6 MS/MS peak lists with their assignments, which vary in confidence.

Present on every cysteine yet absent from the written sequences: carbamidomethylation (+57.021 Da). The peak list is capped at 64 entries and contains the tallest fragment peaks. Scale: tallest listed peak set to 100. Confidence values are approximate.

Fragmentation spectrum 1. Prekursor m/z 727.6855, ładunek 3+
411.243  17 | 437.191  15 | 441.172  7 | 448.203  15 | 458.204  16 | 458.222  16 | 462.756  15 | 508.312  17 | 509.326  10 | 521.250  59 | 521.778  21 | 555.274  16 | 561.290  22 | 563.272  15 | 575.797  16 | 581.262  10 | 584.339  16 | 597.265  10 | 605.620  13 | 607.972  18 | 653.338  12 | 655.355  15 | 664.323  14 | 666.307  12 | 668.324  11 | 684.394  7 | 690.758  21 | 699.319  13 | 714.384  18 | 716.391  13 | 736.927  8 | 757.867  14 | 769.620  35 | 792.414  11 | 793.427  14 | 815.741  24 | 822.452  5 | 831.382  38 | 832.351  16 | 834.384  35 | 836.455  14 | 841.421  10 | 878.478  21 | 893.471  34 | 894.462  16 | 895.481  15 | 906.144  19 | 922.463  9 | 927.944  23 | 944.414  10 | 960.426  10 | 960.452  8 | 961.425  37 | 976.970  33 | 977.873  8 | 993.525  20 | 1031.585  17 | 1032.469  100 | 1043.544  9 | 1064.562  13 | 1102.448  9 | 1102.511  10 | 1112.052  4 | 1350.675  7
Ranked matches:
1) TQPPDLIQWAAEYFGAMSR	90%
Explained intensity: 17%
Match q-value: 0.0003
Source protein: Ropporin-1 (Ropn1, Q9ESG2)
Protein positions: 28-46
Peak annotations: 521.250 is y_5, 668.324 is y_6, 831.382 is y_7, 893.471 is b_8, 927.944 is y_16 2+, 960.426 is y_8, 1102.511 is y_10, 1350.675 is b_12

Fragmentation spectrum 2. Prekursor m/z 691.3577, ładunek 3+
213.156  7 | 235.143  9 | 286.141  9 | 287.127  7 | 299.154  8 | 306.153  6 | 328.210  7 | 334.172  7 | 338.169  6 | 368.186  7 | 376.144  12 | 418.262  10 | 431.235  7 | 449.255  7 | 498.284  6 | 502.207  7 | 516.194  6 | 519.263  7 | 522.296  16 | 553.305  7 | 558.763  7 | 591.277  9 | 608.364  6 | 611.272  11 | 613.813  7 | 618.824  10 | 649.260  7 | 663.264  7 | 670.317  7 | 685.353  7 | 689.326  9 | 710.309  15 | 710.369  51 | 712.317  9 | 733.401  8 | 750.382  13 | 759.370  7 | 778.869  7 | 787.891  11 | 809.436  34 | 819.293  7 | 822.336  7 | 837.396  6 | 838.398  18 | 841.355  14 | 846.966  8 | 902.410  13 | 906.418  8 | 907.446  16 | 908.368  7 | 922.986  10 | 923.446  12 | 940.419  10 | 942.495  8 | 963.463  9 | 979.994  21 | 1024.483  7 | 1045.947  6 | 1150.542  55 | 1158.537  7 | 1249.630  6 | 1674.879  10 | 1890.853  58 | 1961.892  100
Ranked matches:
1) LDGVLHNASQDLVYETVAK	90%
Explained intensity: 28%
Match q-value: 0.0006
Source protein: Kinesin-like protein KIF9 (Kif9, Q9WV04)
Protein positions: 57-75
Peak annotations: 286.141 is b_3, 418.262 is y_4, 498.284 is b_5, 685.353 is parent-H2O 3+, 710.369 is y_6, 787.891 is y_14 2+, 809.436 is y_7, 907.446 is b_9, 963.463 is b_18 2+, 979.994 is y_18 2+, 1150.542 is b_11

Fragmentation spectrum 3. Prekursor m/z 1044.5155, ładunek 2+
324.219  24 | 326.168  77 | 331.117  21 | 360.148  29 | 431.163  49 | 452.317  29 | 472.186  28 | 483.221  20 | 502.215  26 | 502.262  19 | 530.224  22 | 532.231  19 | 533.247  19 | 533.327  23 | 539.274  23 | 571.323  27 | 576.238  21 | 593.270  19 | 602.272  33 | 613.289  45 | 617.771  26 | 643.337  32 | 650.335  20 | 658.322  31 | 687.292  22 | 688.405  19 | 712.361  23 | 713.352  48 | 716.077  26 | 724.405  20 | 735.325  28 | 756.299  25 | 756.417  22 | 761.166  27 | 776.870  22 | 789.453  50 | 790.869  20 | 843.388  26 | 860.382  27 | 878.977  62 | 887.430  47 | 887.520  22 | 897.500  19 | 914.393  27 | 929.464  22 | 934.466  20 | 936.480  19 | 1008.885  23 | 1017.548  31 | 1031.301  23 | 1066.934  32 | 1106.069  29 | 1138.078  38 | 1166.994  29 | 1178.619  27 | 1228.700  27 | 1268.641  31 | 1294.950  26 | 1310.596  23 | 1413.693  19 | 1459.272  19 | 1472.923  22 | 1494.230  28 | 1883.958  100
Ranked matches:
1) GM[Oxidation]PEVFDFNFVTMKPILS	90%
Explained intensity: 13%
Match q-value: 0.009
Source protein: Phospholipase B-like 1 (Plbd1, Q8VCI0)
Protein positions: 533-550
Peak annotations: 431.163 is b_4, 530.224 is b_5, 688.405 is y_6, 789.453 is y_7, 1883.958 is y_16

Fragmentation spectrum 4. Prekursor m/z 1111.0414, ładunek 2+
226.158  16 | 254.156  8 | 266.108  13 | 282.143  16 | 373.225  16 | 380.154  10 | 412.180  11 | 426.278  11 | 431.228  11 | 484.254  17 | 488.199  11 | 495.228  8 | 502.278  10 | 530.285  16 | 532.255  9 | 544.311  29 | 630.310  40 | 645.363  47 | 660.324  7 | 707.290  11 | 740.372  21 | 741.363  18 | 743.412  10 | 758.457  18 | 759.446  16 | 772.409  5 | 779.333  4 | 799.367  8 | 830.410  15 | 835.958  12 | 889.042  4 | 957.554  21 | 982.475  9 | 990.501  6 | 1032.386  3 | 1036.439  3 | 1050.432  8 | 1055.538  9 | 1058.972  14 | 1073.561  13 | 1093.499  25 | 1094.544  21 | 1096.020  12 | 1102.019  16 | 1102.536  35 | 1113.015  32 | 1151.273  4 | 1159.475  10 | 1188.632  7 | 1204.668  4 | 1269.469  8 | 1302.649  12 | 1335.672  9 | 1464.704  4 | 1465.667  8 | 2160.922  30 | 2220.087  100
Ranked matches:
1) VMVATQQEMMDAQLTLQQR	90%
Explained intensity: 29%
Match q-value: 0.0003
Source protein: NADH dehydrogenase [ubiquinone] 1 beta subcomplex subunit 7 (Ndufb7, Q9CR61)
Protein positions: 38-56
Peak annotations: 431.228 is y_3, 484.254 is b_5-H2O, 502.278 is b_5, 544.311 is y_4, 645.363 is y_5, 740.372 is b_7-H2O, 741.363 is b_7-NH3, 758.457 is y_6, 957.554 is y_8, 1055.538 is y_9-NH3, 1102.019 is parent-H2O 2+, 1102.536 is parent-NH3 2+

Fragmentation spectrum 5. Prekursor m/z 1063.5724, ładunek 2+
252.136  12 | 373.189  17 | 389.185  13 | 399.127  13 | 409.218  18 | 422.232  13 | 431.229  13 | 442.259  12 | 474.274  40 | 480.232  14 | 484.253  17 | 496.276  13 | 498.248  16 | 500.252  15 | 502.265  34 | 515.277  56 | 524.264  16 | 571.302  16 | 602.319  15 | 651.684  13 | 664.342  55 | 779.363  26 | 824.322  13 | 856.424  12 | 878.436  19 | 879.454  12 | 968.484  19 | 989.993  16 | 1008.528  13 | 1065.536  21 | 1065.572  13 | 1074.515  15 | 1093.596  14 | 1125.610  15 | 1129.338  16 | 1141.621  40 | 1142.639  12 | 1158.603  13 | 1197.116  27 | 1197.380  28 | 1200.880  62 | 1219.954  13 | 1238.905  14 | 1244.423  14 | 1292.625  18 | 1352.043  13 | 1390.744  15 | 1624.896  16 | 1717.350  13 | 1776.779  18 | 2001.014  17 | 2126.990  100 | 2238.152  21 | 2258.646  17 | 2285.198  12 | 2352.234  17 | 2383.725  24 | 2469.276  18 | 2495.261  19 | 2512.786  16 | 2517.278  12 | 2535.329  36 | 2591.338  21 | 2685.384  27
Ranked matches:
1) IGM[Oxidation]AIPAMAIPPVIMNTLEK	60%
2) anything else	40%
Peak annotations: 389.185 is b_4, 474.274 is a_5, 484.253 is b_5-H2O, 502.265 is b_5, 1141.621 is y_10, 1624.896 is y_15

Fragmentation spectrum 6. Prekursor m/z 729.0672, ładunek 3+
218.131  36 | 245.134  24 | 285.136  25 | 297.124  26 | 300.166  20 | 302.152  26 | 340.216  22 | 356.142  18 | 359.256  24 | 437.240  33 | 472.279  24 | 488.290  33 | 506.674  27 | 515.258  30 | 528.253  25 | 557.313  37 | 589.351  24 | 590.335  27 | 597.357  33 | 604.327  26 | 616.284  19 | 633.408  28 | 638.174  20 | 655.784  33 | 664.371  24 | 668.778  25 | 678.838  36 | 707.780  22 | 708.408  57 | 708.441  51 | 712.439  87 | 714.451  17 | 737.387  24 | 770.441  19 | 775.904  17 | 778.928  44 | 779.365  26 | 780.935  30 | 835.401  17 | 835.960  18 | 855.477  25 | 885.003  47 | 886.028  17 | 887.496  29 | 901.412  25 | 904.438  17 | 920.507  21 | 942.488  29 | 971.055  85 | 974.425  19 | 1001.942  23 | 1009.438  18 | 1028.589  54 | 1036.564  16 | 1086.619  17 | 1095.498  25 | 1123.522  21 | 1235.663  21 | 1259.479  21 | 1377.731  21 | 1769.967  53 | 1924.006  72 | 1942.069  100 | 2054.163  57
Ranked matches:
1) MLTAVLSHVFSGMVQKPALR	90%
Explained intensity: 22%
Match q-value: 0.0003
Source protein: Pyruvate dehydrogenase E1 component subunit alpha, testis-specific form, mitochondrial (Pdha2, P35487)
Protein positions: 4-23
Peak annotations: 245.134 is b_2, 678.838 is b_13-H2O 2+, 712.439 is y_6, 737.387 is b_14 2+, 778.928 is y_14 2+, 885.003 is y_16 2+, 920.507 is y_17 2+, 971.055 is y_18 2+, 1086.619 is y_10, 2054.163 is y_19

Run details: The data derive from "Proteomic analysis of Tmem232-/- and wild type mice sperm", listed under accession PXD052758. The biological source of the sample is Mus musculus. Sperm lysed in 8 M urea with protease inhibitors, sonicated, BCA-quantified, trypsin-digested, TMT-labelled; UPLC coupled to timsTOF Pro; MaxQuant search against UniProt mouse. Proteins were digested with trypsin. What were the spectra measured on? timsTOF Pro. The software merged each recognised isotope cluster into one peak at charge 1.